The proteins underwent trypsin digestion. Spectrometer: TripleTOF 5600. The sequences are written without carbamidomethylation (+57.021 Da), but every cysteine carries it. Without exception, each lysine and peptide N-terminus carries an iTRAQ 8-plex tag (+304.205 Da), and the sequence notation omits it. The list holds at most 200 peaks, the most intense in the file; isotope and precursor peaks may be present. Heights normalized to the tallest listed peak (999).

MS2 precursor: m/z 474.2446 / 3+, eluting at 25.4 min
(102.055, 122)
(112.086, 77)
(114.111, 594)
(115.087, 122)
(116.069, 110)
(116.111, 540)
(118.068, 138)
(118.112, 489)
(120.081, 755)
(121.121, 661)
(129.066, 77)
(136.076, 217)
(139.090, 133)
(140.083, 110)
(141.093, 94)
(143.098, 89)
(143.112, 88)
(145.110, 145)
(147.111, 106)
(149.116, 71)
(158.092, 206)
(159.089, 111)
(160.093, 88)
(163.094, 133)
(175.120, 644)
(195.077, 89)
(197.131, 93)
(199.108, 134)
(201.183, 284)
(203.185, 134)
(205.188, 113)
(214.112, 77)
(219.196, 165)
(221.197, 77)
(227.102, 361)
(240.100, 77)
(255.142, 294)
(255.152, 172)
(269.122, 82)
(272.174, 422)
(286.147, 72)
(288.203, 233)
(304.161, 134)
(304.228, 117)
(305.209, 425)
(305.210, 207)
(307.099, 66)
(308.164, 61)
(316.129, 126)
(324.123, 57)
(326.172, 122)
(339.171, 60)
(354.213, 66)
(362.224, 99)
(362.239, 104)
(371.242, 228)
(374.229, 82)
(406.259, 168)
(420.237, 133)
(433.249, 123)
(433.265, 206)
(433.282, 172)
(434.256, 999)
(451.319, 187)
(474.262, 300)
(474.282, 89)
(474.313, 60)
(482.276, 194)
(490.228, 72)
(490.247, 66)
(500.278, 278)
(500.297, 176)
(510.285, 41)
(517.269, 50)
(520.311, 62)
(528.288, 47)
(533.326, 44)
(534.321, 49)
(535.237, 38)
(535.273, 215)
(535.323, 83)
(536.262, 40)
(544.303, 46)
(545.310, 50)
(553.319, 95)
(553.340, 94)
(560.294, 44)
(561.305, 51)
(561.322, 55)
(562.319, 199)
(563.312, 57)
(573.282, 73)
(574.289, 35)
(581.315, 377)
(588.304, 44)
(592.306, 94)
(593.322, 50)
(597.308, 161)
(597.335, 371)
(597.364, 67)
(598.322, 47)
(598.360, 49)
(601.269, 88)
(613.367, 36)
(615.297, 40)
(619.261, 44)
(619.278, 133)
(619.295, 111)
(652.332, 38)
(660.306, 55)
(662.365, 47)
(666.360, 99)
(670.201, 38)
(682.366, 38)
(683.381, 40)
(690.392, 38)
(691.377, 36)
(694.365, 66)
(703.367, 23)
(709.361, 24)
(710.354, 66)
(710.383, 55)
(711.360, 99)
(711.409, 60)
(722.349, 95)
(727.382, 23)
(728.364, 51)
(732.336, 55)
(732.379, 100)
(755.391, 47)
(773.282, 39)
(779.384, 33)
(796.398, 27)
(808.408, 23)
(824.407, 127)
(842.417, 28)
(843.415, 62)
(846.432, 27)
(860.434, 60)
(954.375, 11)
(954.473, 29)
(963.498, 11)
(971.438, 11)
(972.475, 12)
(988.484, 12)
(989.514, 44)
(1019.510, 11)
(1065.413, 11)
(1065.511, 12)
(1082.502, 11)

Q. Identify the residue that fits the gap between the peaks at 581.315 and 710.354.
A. Delta = 129.039; match: glutamate (E) (residue mass 129.043).

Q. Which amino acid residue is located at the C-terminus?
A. R, that is, arginine.

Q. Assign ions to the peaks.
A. 175.120 is y1 +R; 272.174 is y2 +P; 371.242 is y3 +V; 500.278 is y4 +E; 597.335 is y5 +P; 434.256 is b1 +E; 581.315 is b2 +F; 710.354 is b3 +E; 824.407 is b4 +N; 158.092 is y1-NH3; 255.142 is y2-NH3; 354.213 is y3-NH3; 482.276 is y4-H2O; 694.365 is y6-NH3; 563.312 is b2-H2O; 406.259 is a1; 553.319 is a2; 682.366 is a3; 326.172 is int(PEV); 102.055 is Imm-E; 112.086 is Imm-R-NH3; 305.210 is tag ion; 114.111 is reporter ion; 116.111 is reporter ion; 118.112 is reporter ion; 121.121 is reporter ion

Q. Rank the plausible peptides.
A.
* EFENPEVPR - 99%